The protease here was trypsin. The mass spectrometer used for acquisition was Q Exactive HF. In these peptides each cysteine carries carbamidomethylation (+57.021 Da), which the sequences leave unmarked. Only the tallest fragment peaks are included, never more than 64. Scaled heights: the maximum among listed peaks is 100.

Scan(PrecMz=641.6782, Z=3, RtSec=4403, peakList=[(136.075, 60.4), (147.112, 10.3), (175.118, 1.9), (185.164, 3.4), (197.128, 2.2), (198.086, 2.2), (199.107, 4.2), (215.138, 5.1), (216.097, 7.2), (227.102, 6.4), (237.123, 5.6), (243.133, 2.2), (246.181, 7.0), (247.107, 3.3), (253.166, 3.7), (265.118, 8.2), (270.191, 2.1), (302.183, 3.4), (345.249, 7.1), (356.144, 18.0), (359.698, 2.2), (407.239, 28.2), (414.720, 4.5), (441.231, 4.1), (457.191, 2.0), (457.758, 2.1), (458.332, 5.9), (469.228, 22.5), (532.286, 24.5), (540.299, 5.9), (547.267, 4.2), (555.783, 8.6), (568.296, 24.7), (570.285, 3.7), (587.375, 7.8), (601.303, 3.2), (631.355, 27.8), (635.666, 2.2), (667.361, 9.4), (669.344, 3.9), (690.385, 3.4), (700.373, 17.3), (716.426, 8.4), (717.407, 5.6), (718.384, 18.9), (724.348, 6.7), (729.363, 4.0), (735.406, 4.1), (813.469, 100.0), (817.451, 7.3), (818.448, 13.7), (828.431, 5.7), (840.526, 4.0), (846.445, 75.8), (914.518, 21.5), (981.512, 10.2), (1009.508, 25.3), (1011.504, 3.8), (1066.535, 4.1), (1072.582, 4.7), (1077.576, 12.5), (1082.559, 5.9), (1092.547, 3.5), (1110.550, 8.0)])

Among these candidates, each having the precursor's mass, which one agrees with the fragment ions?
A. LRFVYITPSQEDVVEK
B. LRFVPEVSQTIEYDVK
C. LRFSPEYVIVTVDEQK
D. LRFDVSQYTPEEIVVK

D

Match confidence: 99%
Fragment matches: 136.075 is imm Y, 147.112 is y1, 198.086 is int SQ-18, 199.107 is int TP, 215.138 is int EI-28, 216.097 is int SQ, 227.102 is int PE, 237.123 is int YT-28, 243.133 is int EI, 246.181 is y2, 247.107 is int YT-18, 253.166 is b2-17, 265.118 is int YT, 270.191 is b2, 345.249 is y3, 356.144 is int PEE, 359.698 is b6^2+, 407.239 is y7^2+, 414.720 is b7-18^2+, 457.191 is int TPEE, 457.758 is y8^2+, 458.332 is y4, 469.228 is int PEEI, 532.286 is b4, 547.267 is b9-17^2+, 555.783 is b9^2+, 568.296 is int PEEIV, 587.375 is y5, 631.355 is b5, 667.361 is int PEEIVV, 700.373 is b6-18, 718.384 is b6, 724.348 is b12-18^2+, 813.469 is y7, 818.448 is a7, 828.431 is b7-18, 846.445 is b7, 914.518 is y8, 981.512 is a8, 1009.508 is b8, 1077.576 is y9, 1082.559 is a9, 1092.547 is b9-18, 1110.550 is b9